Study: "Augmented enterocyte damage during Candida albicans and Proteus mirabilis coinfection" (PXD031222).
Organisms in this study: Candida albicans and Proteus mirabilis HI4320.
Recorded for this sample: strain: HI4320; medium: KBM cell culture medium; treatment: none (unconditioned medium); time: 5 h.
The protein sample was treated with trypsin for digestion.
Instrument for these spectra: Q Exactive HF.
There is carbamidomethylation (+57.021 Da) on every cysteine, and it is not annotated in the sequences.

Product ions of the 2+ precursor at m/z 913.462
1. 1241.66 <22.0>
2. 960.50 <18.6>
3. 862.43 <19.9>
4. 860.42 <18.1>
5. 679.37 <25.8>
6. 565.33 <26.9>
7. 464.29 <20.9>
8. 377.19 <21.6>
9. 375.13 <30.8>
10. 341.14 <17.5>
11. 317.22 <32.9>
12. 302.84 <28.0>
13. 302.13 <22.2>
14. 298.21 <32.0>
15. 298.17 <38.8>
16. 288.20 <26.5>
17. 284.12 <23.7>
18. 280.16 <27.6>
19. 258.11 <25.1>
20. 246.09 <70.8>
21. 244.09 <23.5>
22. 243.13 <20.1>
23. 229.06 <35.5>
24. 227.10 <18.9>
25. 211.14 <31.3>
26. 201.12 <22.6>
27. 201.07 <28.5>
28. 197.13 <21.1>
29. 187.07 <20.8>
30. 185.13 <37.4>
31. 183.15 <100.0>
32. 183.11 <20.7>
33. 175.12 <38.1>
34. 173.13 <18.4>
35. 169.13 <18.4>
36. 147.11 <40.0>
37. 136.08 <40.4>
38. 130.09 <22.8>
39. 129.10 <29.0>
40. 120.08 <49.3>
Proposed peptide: MNEPISLQSFNTFGLK
Confidence: confident
Alternative assignments: none found
Modified residues: none; Theoretical neutral mass: 1824.9080 Da; Share of listed intensity explained: 39%; Backbone bonds with an ion: 7 of 15; From protein: UDP-N-acetylenolpyruvoylglucosamine reductase (murB, B4F1H7); Organism: Proteus mirabilis; Neutral mass: 1824.909 Da
Explained peaks: b2 246.09; imm F 120.08; y1 147.11; int PIS 298.17; b2-NH3 229.06; y3 317.22; b3 375.13; y1-H2O 129.10; int PIS-H2O 280.16; y5 565.33; y6 679.37; y1-NH3 130.09; y4 464.29; int NEP 341.14